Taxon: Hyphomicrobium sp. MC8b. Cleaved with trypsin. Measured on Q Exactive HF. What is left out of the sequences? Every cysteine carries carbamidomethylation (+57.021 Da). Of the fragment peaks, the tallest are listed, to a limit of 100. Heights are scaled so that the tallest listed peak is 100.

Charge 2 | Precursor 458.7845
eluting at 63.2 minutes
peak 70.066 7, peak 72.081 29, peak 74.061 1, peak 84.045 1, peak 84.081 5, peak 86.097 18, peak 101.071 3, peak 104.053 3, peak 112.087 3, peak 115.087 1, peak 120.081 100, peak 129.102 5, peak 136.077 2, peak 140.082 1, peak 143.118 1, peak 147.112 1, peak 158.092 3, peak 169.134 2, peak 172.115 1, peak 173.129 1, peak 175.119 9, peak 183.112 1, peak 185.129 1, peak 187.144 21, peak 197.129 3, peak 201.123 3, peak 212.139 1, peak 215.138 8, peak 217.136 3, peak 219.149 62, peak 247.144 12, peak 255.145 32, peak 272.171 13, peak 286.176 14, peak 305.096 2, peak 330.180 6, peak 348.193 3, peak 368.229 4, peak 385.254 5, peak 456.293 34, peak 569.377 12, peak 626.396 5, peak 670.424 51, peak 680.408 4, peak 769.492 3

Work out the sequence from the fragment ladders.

The precursor's neutral mass is 915.554 Da, given m/z 458.7845 and charge 2+.

y series from the C-terminal end, starting value H2O + H+ (19.018):
y1 175.119: +156.101 = R
y2 272.171: +97.052 = P
y3 385.254: +113.083 = L/I
y4 456.293: +71.039 = A
y5 569.377: +113.084 = L/I
y6 670.424: +101.047 = T
y7 769.492: +99.068 = V
MH+ exceeds the last y ion by 147.07, corresponding to F

Starting from a proton (1.007), the b series reads from the N-terminus:
b2 247.144: +246.137 = a gap, perhaps F + V
b3 348.193: +101.049 = T

The assignment is FVTIALPR, and calculation gives its mass as 915.554 Da. The masses do not tell L from I, so that choice is not read from the ladders.

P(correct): 0.99
Ions assigned: 120.081 F immonium, 219.149 a(2), 670.424 y(6), 456.293 y(4), 255.145 y(2)-NH3, 72.081 V immonium, 187.144 internal TI-CO, 86.097 L/I immonium, 286.176 internal TIA, 272.171 y(2), 569.377 y(5), 247.144 b(2), 175.119 y(1), 215.138 internal TI, 70.066 P immonium, 330.180 b(3)-H2O, 385.254 y(3), 368.229 y(3)-NH3, 769.492 y(7), 348.193 b(3), 201.123 internal VT, 158.092 y(1)-NH3, 112.087 R-NH3 immonium, 197.129 internal TI-H2O, 74.061 T immonium, 173.129 internal VT-CO, 185.129 internal IA, 183.112 internal VT-H2O